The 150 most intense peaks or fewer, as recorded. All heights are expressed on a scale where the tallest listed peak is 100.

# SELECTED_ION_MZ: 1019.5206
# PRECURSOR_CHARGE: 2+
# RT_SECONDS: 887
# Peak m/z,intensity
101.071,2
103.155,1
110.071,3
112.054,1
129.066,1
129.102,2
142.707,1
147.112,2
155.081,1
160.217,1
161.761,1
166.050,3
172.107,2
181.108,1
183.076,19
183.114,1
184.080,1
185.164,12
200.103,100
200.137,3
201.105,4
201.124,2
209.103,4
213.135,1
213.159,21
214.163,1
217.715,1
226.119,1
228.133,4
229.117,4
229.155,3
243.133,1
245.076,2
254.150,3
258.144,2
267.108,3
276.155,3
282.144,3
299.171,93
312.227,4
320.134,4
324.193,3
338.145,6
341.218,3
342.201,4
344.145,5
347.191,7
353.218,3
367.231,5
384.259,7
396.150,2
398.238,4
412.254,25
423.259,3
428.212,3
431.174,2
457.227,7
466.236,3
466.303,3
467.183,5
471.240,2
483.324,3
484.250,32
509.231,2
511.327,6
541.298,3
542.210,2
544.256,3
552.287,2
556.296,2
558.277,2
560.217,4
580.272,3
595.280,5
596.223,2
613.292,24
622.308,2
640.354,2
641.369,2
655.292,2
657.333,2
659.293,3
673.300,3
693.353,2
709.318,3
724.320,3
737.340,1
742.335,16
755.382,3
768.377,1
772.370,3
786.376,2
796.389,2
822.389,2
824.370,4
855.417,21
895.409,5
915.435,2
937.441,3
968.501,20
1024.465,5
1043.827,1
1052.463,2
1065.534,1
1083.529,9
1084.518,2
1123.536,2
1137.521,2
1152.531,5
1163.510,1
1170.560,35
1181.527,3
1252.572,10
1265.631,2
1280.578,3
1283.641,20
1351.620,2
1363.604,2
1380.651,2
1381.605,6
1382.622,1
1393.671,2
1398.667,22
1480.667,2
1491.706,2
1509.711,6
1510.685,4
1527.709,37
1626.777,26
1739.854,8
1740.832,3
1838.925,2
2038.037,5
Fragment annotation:
147.112  y1+ +K
276.155  y2+ +E
347.191  y3+ +A
484.250  y4+ +H
613.292  y5+ +E
742.335  y6+ +E
855.417  y7+ +L
968.501  y8+ +I
1083.529  y9+ +D
1170.560  y10+ +S
1283.641  y11+ +I
1398.667  y12+ +D
1527.709  y13+ +E
1626.777  y14+ +V
1739.854  y15+ +L
1838.925  y16+ +V
200.103  b2+ +AQ
299.171  b3+ +V
412.254  b4+ +L
511.327  b5+ +V
755.382  b7+ +ED
129.102  y1-H2O+
258.144  y2-H2O+
466.236  y4-H2O+
595.280  y5-H2O+
724.320  y6-H2O+
1265.631  y11-H2O+
1380.651  y12-H2O+
1509.711  y13-H2O+
1510.685  y13-NH3+
183.076  b2-NH3+
282.144  b3-NH3+
172.107  a2+
384.259  a4+
483.324  a5+
2038.037  precursor+
181.108  int(HA-CO)
183.114  int(IS-H2O)
185.164  int(VL-CO)
200.137  int(QV-CO)
201.124  int(IS)
209.103  int(HA)
213.159  int(VL)
228.133  int(QV)
229.117  int(VE)
243.133  int(LE)
245.076  int(ED)
267.108  int(EH)
312.227  int(VLV)
320.134  int(EHA-H2O)
324.193  int(LVE-H2O)
338.145  int(EHA)
341.218  int(QVL)
342.201  int(LVE)
344.145  int(VED)
396.150  int(EEH)
431.174  int(DISD)
457.227  int(LVED)
467.183  int(EEHA)
471.240  int(DILE)
509.231  int(LEEH)
101.071  Imm-Q
110.071  Imm-H
184.080  b2-NH3+ iso1
201.105  b2+ iso1
214.163  int(VL) iso1
Candidates:
* AQVLVEDISDILEEHAEK, probability 99%
Calculated monoisotopic mass: 2037.0266 Da; Precursor error: +0.0 ppm; Bonds covered: 16 of 17; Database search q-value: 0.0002

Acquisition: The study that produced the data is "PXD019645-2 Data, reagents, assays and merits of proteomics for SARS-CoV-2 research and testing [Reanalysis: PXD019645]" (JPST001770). Enzyme: trypsin. Recorded on Orbitrap Fusion Lumos.